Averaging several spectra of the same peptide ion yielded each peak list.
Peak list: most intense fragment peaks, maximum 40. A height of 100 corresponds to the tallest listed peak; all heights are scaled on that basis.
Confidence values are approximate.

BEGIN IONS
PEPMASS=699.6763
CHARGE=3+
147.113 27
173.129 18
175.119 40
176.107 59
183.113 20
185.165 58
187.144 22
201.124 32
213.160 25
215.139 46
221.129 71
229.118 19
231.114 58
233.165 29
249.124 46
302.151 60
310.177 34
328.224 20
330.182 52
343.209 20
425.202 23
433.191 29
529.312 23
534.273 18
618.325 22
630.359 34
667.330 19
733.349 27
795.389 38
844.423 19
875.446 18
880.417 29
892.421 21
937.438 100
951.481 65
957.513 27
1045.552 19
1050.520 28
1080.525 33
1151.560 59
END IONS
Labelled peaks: {"y1 +K": 147.113, "y4 +MQQ": 534.273, "y7 +TEQ": 892.421, "b2 +VI": 213.160, "a2": 185.165}
Match: VIPGFMIQ(deam)GGGFTEQMQQK [low]

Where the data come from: The sample was obtained from Escherichia coli. Fragmentation by HCD.